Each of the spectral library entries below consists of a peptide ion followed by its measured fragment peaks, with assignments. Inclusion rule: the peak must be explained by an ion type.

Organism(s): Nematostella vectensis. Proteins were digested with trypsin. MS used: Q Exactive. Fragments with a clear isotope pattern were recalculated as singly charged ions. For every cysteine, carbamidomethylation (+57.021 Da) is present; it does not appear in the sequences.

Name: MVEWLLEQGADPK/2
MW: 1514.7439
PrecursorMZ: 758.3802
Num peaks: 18
159.092 15 Imm-W
203.121 87 a2
226.155 8 y2-H2O
231.116 63 b2
244.165 100 y2
341.145 17 int GADP
359.191 7 y3
360.158 70 b3
372.151 20 int QGAD
411.202 12 int EWL-H2O
429.213 35 int EWL
487.252 19 y5
546.240 20 b4
659.324 15 b5
744.349 59 y7
857.437 83 y8
970.521 21 y9
1156.600 52 y10
Confidence: secure, 99%

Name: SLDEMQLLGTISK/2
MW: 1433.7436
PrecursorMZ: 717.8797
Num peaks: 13
173.129 100 a2
201.123 43 b2
234.144 26 y2
316.147 27 b3
445.193 18 b4
505.299 63 y5
618.382 43 y6
731.465 49 y7
842.499 18 y8-NH3
859.525 42 y8
990.567 43 y9
1119.602 19 y10
1234.635 77 y11
Confidence: secure, 99%

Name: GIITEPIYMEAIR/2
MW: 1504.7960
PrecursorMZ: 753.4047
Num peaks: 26
136.076 7 Imm-Y
143.118 11 a2
171.113 12 b2
175.119 8 y1
183.149 9 int PI-CO
187.144 4 int IT-CO
197.128 9 int IT-H2O
203.102 2 int TE-CO
211.144 5 int PI
213.087 4 int TE-H2O
215.139 8 int IT
231.097 4 int TE
284.197 8 b3
359.239 4 y3
367.234 8 b4-H2O
385.246 5 b4
488.283 3 y4
496.276 3 b5-H2O
619.324 5 y5
705.326 2 int PIYMEA
782.382 11 y6
895.463 3 y7
992.523 100 y8
1121.562 13 y9
1222.614 22 y10
1335.704 2 y11
Confidence: secure, 99%